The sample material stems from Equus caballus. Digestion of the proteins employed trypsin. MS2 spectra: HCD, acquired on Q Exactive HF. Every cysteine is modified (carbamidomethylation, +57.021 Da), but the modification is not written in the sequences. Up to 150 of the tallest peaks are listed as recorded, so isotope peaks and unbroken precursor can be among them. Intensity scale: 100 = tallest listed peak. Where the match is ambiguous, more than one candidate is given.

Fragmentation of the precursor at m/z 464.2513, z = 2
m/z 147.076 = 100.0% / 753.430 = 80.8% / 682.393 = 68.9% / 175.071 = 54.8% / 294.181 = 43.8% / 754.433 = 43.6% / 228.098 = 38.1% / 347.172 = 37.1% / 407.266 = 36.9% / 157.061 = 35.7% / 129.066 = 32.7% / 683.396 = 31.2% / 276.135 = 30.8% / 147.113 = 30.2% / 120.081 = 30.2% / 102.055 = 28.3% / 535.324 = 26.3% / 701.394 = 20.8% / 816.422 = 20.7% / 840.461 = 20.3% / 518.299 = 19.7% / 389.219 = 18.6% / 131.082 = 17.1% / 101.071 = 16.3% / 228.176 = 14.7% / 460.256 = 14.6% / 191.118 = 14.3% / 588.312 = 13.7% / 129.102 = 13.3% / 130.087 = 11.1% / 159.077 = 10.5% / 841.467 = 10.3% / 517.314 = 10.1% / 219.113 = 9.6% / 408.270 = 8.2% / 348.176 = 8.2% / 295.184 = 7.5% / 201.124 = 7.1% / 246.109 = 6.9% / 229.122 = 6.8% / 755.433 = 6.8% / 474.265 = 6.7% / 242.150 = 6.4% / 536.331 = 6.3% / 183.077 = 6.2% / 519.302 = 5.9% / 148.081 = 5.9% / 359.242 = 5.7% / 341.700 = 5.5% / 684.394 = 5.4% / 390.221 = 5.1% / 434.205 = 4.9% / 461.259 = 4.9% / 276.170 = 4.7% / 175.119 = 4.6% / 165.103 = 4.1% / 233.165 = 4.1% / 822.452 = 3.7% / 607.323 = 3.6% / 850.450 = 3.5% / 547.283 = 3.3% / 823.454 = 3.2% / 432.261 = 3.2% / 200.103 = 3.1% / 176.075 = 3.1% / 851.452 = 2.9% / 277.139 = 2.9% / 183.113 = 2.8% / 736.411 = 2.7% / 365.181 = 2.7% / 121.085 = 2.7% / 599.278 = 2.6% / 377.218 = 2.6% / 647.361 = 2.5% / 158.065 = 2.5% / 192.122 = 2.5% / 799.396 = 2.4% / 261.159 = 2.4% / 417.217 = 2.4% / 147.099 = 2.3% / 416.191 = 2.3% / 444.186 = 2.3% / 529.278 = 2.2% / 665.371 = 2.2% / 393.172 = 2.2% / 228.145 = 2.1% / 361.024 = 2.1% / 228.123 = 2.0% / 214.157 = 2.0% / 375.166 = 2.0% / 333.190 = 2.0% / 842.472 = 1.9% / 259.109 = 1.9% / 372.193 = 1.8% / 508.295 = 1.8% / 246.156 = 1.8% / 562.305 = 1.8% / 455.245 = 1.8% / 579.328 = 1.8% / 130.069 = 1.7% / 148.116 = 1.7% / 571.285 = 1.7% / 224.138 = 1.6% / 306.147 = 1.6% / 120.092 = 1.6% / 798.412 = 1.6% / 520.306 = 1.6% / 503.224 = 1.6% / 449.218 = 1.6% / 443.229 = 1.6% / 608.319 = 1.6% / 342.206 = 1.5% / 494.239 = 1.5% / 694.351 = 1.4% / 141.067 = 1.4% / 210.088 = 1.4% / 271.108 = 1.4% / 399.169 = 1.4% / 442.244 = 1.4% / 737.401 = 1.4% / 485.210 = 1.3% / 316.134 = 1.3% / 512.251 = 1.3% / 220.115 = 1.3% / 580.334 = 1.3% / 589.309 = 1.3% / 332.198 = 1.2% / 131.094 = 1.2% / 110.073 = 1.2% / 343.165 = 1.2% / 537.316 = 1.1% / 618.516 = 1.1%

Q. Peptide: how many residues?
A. 8 residues long.

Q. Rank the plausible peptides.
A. SSAFQLFK
Confidence in the match: 0.99

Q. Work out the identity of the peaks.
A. 147.076 a2, 753.430 y6, 682.393 y5, 175.071 b2, 294.181 y2, 754.433 y6 iso1, 228.098 b3-H2O, 347.172 int(AFQ), 407.266 y3, 157.061 b2-H2O, 683.396 y5 iso1, 276.135 int(FQ), 147.113 y1, 120.081 immonium F, 535.324 y4, 840.461 y7, 518.299 y4-NH3, 389.219 int(FQL), 131.082 int(SA-CO), 101.071 immonium Q, 460.256 int(AFQL), 191.118 int(AF-CO), 129.102 y1-H2O, 130.087 y1-NH3, 159.077 int(SA), 841.467 y7 iso1, 517.314 y4-H2O, 219.113 int(AF), 408.270 y3 iso1, 348.176 int(AFQ) iso1, 295.184 y2 iso1, 246.109 b3, 755.433 y6 iso2, 242.150 int(QL), 536.331 y4 iso1, 519.302 y4-NH3 iso1, 148.081 a2 iso1, 341.700 y5++, 684.394 y5 iso2, 390.221 int(FQL) iso1, 434.205 int(SAFQ), 461.259 int(AFQL) iso1, 276.170 y2-H2O, 233.165 int(LF-CO), 822.452 y7-H2O, 823.454 y7-H2O iso1, 176.075 b2 iso1, 277.139 int(FQ) iso1, 365.181 a4, 121.085 immonium F iso1, 377.218 y6++, 158.065 b2-H2O iso1, 192.122 int(AF-CO) iso1, 261.159 int(LF), 665.371 y5-NH3, 393.172 b4, 214.157 int(QL-CO), 375.166 b4-H2O, 333.190 y5-NH3++, 842.472 y7 iso2, 455.245 prec-H2O++, 148.116 y1 iso1, 306.147 int(SAF), 520.306 y4-NH3 iso2, 503.224 b5-H2O, 141.067 int(SA-H2O), 220.115 int(AF) iso1